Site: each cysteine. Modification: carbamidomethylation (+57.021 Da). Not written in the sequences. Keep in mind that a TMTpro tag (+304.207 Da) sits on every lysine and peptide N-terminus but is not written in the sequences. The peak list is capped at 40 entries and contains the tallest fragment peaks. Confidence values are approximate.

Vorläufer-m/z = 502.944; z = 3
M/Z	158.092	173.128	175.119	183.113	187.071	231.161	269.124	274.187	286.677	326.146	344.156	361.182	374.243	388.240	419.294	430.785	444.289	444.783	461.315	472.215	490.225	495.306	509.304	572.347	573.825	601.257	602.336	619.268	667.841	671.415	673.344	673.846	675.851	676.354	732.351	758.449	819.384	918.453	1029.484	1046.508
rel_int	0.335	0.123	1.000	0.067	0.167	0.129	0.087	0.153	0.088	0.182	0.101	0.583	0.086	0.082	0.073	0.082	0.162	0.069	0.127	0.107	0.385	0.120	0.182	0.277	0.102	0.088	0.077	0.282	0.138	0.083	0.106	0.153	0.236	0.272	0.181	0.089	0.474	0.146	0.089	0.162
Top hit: RQVSIEEGER
P(correct): 99%
Other contenders: none close
Mods: only the fixed ones
Formula: C56[13C]7H108N18[15N]2O22
Calculated mass: 1505.8123 Da
Share of listed intensity explained: 73%
Cleavages seen: 9 of 9
Matched peaks:
| m/z | ion |
|---|---|
| 175.119 | y1 |
| 361.182 | y3 |
| 819.384 | y7 |
| 490.225 | y4 |
| 158.092 | y1-NH3 |
| 619.268 | y5 |
| 572.347 | b2-NH3 |
| 509.304 | b6^2 |
| 732.351 | y6 |
| 187.071 | int. EG |
| 1046.508 | y9 |
| 918.453 | y8 |
| 231.161 | b1^2 |
| 461.315 | b1 |
| 472.215 | y4-H2O |
| 573.825 | b7^2 |
| 344.156 | y3-NH3 |
| 758.449 | b4-NH3 |
| 1029.484 | y9-NH3 |
| 286.677 | b2-NH3^2 |
| 601.257 | y5-H2O |
| 671.415 | b3-NH3 |
| 388.240 | b4^2 |
| 602.336 | b8^2 |
| 444.783 | b5^2 |

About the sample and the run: Sample origin: Rattus norvegicus. Sample conditions: material: whole brain. The enzyme used for digestion was trypsin. Measured on Orbitrap Fusion (HCD).